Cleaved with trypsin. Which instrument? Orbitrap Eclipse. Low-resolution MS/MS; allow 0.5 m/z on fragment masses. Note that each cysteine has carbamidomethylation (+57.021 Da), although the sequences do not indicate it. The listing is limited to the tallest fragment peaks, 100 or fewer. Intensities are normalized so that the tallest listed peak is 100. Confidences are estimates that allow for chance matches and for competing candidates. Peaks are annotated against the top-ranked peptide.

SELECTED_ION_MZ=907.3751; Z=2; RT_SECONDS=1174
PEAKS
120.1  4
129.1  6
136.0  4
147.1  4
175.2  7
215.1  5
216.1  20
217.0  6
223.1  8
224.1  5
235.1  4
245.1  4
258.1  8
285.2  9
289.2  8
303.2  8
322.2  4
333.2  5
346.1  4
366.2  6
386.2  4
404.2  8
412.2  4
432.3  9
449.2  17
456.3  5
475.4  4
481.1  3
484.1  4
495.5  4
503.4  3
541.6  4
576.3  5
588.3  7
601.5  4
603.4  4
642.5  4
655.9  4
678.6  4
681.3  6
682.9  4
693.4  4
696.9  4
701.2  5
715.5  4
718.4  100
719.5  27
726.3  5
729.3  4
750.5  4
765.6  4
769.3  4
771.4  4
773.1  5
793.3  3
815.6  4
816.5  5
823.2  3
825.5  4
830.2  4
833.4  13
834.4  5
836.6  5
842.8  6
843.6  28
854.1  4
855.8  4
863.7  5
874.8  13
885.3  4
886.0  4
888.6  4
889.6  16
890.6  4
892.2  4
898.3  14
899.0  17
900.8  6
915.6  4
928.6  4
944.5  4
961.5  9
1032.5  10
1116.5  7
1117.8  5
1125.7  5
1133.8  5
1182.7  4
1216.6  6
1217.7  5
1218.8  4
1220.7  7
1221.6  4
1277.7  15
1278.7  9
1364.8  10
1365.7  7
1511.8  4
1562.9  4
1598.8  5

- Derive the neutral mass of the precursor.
  Result 1812.736 Da; calc: (m/z − 1.00728) × 2.

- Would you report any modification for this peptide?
  No, nothing to report.

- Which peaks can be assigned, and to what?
  175.2,y1+
289.2,y3+
449.2,y4+
718.4,y7+
833.4,y8+
961.5,y9+
1032.5,y10+
1277.7,y13+
1364.8,y14+
682.9,y14++
1511.8,y15+
1598.8,y16+
216.1,b2+
303.2,b3+
681.3,b7+
1365.7,b14+
215.1,y2-NH3+
603.4,y6-H2O+
944.5,y9-NH3+
1116.5,y11-NH3+
285.2,b3-H2O+
576.3,b6-H2O+
825.5,a9+
432.3,b4-H2O+ or y4-NH3+
898.3,p-H2O++
120.1,imm(F)
719.5,y7+ iso1
834.4,y8+ iso1
1278.7,y13+ iso1

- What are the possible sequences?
  SQSFSGSTAQDPGDCGGR [99%]

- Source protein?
  Zinc finger (CCCH type) motif-containing protein (TGME49_218300, S8G8U4), residues 363 to 380.

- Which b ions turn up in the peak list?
  b2, b3, b7 and b14.